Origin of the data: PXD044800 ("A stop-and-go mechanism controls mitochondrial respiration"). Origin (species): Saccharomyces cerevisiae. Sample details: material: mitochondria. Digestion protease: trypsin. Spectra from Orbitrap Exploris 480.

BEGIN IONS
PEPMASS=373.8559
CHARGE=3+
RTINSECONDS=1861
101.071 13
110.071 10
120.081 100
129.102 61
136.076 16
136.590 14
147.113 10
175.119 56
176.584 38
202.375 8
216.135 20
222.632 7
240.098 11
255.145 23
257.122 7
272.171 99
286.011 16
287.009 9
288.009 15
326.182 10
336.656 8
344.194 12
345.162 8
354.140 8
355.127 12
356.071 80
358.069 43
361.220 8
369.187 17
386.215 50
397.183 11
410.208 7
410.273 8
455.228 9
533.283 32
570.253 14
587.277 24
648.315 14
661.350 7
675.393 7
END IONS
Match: SKQQDFNPR (0.99)
Elemental formula: C47H74N16O16
Monoisotopic mass: 1118.5469 Da
Precursor mass error: -0.9 ppm
Intensity explained: 56%
Bonds covered: 7 of 8
Protein: Inner membrane mitoribosome receptor MBA1, mitochondrial (MBA1, P38300)
Position in protein: 46-54
Organism: Saccharomyces cerevisiae
Neutral mass: 1118.546 Da
Order not fixed by the main ion series: S1-K2
Matched peaks: y1 = 175.119; y2 = 272.171; y2^2 = 136.590; y3 = 386.215; y4 = 533.283; y5 = 648.315; b2 = 216.135; b3 = 344.194; b5 = 587.277; y2-NH3 = 255.145; y3-NH3 = 369.187; b3-H2O = 326.182; b4-NH3 = 455.228; b5-NH3 = 570.253; internal-QQ = 257.122; immonium Q = 101.071; immonium F = 120.081